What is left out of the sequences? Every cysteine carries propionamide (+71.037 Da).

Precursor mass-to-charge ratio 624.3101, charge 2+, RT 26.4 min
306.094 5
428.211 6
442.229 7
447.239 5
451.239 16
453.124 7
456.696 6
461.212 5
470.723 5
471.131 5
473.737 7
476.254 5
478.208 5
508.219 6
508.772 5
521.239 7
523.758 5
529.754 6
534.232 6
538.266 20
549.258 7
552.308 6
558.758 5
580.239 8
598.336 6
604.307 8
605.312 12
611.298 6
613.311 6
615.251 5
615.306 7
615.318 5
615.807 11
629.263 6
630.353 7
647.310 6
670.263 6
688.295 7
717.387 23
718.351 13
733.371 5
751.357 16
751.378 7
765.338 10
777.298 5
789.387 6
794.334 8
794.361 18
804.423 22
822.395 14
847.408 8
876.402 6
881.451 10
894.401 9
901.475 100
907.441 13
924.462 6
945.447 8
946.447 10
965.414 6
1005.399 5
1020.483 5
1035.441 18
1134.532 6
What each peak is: y4 at 476.254, y5 at 604.307, y6 at 717.387, y7 at 804.423, y8 at 901.475, y8 2+ at 451.239, y9 2+ at 538.266, y9-NH3 2+ at 529.754, precursor-H2O 2+ at 615.306, int. LQEA at 442.229
Candidates, best first:
* TACPSLQEATR	99%
Chemical formula: C50H86N16O19S; Calculated mass: 1246.5976 Da; Cleavages seen: 6 of 10; Source protein: Kinase non-catalytic C-lobe domain-containing protein 1 (KNDC1, Q76NI1); Residues: 888-898; Protein's organism: Homo sapiens; Precursor neutral mass: 1246.606 Da; Residues the ladder does not order: T1-A2, E8-R11

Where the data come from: The material is from Homo sapiens. The sample: material: cerebral cortex; clinical group: chronic traumatic encephalopathy; extract: sarkosyl-insoluble fraction. Proteolytic enzyme: trypsin. Acquisition was done on timsTOF Pro.